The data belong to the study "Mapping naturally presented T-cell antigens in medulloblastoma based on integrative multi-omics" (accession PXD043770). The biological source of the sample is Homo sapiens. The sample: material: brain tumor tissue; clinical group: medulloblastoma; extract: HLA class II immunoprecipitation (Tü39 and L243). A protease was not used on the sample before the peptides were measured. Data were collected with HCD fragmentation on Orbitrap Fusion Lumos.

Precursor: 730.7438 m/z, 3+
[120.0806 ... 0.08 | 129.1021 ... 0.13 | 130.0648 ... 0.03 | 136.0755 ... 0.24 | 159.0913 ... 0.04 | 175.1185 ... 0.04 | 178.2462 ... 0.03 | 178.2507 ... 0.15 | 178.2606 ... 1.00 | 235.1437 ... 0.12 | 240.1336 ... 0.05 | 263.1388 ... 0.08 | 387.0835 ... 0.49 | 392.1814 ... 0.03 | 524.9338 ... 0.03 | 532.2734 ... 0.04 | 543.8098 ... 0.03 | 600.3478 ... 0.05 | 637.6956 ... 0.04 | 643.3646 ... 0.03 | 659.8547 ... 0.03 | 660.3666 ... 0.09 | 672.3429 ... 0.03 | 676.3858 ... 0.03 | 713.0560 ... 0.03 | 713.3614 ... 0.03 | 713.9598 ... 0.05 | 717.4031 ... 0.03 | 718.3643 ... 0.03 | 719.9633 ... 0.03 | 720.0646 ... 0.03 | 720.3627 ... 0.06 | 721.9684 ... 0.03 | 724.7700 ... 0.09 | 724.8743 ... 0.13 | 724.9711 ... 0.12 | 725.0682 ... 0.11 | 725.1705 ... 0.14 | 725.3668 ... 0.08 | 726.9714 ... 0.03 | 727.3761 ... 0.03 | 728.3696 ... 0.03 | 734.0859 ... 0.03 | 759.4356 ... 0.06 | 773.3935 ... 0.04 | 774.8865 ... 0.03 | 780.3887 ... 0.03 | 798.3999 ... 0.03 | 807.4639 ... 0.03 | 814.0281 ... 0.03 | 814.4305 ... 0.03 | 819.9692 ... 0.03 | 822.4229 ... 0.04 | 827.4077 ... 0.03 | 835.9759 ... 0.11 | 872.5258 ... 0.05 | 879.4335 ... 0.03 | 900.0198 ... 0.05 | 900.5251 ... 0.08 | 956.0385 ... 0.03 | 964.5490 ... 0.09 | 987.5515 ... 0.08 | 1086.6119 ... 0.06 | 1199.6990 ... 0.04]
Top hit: YVEKGTQGKIVDLVKELDR
ID confidence: firm, 99%
Modified residues: none
Precursor error: +1.8 ppm
Intensity explained: 32%
Bonds covered: 13 of 18
Source protein: Alpha-1-antitrypsin (SERPINA1, P01009)
Position in protein: 184-202
Species: Homo sapiens
Measured neutral mass: 2189.210 Da
Stretches of unproven order: T6-K9, E16-D18
Interpreted peaks:
* 136.0755 = immonium Y
* 175.1185 = y1+
* 235.1437 = a2+
* 263.1388 = b2+
* 392.1814 = b3+
* 532.2734 = y4+
* 543.8098 = y9++
* 600.3478 = y10++
* 643.3646 = y17+++
* 659.8547 = b12++
* 660.3666 = y5+
* 676.3858 = y18+++
* 725.0682 = prec-NH3+++
* 759.4356 = y6+
* 807.4639 = y14++
* 835.9759 = y15++
* 872.5258 = y7+
* 900.0198 = y16++
* 900.5251 = y16++ isotope
* 956.0385 = y17-NH3++
* 964.5490 = y17++
* 987.5515 = y8+
* 1086.6119 = y9+
* 1199.6990 = y10+